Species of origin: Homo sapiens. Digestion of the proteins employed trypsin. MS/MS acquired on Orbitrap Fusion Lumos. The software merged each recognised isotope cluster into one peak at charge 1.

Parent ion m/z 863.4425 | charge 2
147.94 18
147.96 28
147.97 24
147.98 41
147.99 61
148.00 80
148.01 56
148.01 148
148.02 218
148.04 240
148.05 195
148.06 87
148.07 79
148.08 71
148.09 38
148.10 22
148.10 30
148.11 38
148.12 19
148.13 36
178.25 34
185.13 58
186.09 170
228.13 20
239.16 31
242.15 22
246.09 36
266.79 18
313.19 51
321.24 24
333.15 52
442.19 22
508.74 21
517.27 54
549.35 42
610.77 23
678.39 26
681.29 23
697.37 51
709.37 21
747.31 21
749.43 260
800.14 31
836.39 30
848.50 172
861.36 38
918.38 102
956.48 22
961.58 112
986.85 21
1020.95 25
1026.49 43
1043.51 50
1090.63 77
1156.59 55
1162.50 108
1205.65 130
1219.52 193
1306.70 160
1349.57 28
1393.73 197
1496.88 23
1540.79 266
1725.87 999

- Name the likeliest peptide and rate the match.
  GQFSTDELVAEVEK[+8.0142]R[+10.0083] [99%]

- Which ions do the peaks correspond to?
  prec at 1725.87 | y13 at 1540.79 | y6 at 749.43 | y12 at 1393.73 | y7 at 848.50 | b2 at 186.09 | y11 at 1306.70 | y10 at 1205.65 | y8 at 961.58 | y9 at 1090.63 | y1 at 185.13 | b3 at 333.15 | y12^2+ at 697.37 | y4 at 549.35 | b8-17 at 861.36 | y5 at 678.39 | y2 at 321.24